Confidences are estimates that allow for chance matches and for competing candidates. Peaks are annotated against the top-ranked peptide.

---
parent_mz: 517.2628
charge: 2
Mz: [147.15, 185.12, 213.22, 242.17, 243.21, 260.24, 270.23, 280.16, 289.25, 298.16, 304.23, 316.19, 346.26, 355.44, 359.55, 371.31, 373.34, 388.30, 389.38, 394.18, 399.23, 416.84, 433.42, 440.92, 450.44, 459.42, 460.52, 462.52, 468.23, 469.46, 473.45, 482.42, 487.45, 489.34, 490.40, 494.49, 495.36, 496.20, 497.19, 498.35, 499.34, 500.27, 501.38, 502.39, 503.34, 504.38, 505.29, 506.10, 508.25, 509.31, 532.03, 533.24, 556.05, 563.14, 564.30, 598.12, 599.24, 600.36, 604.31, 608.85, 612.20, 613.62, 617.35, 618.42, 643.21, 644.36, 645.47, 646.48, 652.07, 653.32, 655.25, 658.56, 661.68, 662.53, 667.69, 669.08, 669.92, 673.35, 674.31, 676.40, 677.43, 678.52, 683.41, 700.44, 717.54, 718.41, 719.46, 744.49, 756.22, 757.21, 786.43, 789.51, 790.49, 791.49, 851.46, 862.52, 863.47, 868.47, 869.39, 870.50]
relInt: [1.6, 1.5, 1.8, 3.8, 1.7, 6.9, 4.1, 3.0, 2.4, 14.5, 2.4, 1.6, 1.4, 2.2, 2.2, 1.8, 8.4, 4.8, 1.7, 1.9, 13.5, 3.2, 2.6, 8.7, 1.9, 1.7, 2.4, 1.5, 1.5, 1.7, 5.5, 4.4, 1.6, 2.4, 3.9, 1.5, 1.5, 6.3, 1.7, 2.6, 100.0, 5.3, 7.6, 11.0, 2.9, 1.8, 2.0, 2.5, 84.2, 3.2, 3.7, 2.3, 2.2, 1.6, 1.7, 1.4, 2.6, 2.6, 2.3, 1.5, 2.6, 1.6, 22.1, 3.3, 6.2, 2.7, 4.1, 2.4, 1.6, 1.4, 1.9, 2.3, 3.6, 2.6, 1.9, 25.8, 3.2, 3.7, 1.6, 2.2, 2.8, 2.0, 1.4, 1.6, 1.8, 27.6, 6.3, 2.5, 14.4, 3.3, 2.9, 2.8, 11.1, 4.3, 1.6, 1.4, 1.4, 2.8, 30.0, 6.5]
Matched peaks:
260.24,y2
298.16,b2-H2O
373.34,y3
399.23,b3-H2O
502.39,y4
503.34,y4 isotope
508.25,prec-H2O++
617.35,y5
618.42,y5 isotope
643.21,b5-H2O
644.36,b5-H2O isotope
718.41,y6
719.46,y6 isotope
756.22,b6-H2O
757.21,b6-H2O isotope
869.39,b7-H2O
870.50,b7-H2O isotope
Top hit: EWTDELLK [99%]
Elemental formula: C47H72N10O16 | Error: -1.7 ppm | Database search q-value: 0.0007 | From protein: Phosphoinositide phospholipase C (CGI_10010711, K1PR23) | Precursor neutral mass: 1032.511 Da | Stretches of unproven order: E1-W2, L7-K8

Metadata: Sample organism: Magallana gigas. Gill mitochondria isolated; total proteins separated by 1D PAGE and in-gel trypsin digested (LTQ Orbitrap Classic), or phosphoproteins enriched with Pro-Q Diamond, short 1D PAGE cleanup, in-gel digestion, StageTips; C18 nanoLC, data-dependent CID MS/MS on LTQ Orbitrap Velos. Recorded for this sample: material: gill mitochondria; extract: phosphoprotein-enriched mitochondrial proteins. Digestion protease: trypsin. MS2 resolution: low (0.5 m/z tolerance).